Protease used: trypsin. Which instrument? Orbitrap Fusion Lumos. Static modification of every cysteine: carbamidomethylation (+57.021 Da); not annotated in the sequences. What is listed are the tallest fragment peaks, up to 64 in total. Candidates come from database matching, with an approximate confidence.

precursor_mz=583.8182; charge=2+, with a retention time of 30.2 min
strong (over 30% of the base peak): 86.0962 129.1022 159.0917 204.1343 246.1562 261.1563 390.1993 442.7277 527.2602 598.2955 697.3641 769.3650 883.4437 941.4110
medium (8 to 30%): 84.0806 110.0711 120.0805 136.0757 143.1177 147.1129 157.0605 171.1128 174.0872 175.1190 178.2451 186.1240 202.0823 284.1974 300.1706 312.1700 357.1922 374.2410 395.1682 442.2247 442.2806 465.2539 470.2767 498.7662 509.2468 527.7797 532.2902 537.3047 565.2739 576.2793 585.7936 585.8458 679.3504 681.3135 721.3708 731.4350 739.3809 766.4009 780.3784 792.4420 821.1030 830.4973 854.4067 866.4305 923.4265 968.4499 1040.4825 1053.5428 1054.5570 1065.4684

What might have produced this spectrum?
LGIWVAHGEGK, probability 0.99

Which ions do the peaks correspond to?
y8 at 883.4437, y6 at 598.2955, y1-H2O at 129.1022, imm. L/I at 86.0962, y7 at 697.3641, imm. W at 159.0917, y5 at 527.2602, y2 at 204.1343, y4 at 390.1993, y1 at 147.1129, y8²⁺ at 442.2247, b2 at 171.1128, a2 at 143.1177, imm. H at 110.0711, b4 at 470.2767, imm. K-NH3 at 84.0806, b3 at 284.1974, y9²⁺ at 498.7662, int. IW at 300.1706, y10 at 1053.5428, y5-H2O at 509.2468, int. AHGE at 395.1682, a4 at 442.2806, y7-H2O at 679.3504, y2-H2O at 186.1240, int. GIW at 357.1922
Looks chimeric with: KVGDGFGFDAR, 2+, precursor 584.79. Ions: y1 at 175.1190, y2 at 246.1562, y5 at 565.2739, y7 at 769.3650, b9 at 923.4265, y9 at 941.4110, y10 at 1040.4825